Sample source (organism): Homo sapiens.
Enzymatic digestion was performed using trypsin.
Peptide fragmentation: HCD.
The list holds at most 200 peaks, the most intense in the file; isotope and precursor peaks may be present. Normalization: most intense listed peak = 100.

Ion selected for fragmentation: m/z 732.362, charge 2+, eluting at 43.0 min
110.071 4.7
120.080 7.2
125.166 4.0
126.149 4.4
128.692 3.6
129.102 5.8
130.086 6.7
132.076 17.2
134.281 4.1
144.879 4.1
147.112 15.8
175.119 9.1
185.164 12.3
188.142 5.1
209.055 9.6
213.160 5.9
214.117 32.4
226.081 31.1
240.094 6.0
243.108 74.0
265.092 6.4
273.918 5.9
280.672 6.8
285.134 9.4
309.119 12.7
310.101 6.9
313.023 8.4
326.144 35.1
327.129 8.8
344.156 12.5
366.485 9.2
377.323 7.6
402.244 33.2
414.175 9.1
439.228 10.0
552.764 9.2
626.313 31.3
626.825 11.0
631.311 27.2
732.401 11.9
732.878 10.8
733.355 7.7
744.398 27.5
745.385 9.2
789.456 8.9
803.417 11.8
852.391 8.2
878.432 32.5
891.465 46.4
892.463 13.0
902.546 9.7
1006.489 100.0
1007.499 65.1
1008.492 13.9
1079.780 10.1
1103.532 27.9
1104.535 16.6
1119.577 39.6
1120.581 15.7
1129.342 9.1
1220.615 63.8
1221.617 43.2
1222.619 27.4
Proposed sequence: NQTIDFLNDNIR with an M+1 precursor (fairly high)
Calculated monoisotopic mass: 1461.7212 Da; Intensity explained: 60%; Backbone bonds with an ion: 8 of 11; Measured neutral mass: 1462.709 Da (M+1 peak); Order not fixed by the main ion series: N1-Q2, N8-D9, N10-I11
Matched peaks: 1006.49 y8, 243.11 b2, 1007.50 y8 isotope, 1220.62 y10, 891.47 y7, 1221.62 y10 isotope, 1119.58 y9, 326.14 b3-H2O, 402.24 y3, 226.08 b2-NH3, 744.40 y6, 1222.62 y10 2nd isotope, 631.31 y5, 1120.58 y9 isotope, 892.46 y7 isotope, 344.16 b3, 439.23 b4-H2O, 175.12 y1, 327.13 b3-NH3, 120.08 immonium F